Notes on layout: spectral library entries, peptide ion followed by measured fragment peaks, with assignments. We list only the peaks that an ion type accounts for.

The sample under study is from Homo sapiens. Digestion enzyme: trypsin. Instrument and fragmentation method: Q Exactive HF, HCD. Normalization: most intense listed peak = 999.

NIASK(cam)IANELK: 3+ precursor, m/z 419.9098
87.06	110	a1
102.06	29	immonium E
129.10	280	y1-H2O
130.09	193	y1-NH3
147.11	355	y1
200.14	999	a2
228.13	149	b2
244.09	27	NE internal
260.20	315	y2
273.15	27	SK(cam) internal
299.17	23	b3
315.13	68	ANE internal
344.19	23	ASK(cam) internal
371.23	27	y3-H2O
389.24	24	y3
428.21	26	IANE internal
436.76	116	y7(2+)
457.28	72	IASK(cam) internal
480.28	287	y8(2+)
486.25	27	y4-NH3
503.28	150	y4
515.80	527	y9(2+)
572.34	22	y10(2+)
574.32	323	y5
687.40	270	y6
872.52	27	y7
ID confidence: 0.90

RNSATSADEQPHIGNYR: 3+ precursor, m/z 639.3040
159.08	30	SA internal
175.12	98	y1
187.07	22	AD internal
207.12	180	PH-CO internal
217.08	22	DE-CO internal
235.12	216	PH internal
240.10	36	EQ-H2O internal
245.08	101	DE internal
258.11	22	EQ internal
274.10	36	SAD internal
335.67	38	b7-H2O(2+)
380.20	246	y6(2+)
402.18	77	b8(2+)
428.73	537	y7(2+)
466.71	77	b9(2+)
484.24	131	y8-NH3(2+)
509.25	499	y4
530.27	126	b5
548.27	28	y9-H2O(2+)
557.28	26	y9(2+)
599.29	39	b6-H2O
617.30	133	b6
622.33	540	y5
633.30	32	p-H2O(3+)
633.63	293	p-NH3(3+)
647.79	108	b12(2+)
759.39	247	y6
786.34	40	b8-NH3
803.36	600	b8
839.42	70	y7-NH3
856.44	999	y7
932.40	500	b9
1032.47	121	a10
1043.45	39	b10-NH3
1060.46	503	b10
1113.54	27	y9
ID confidence: 0.99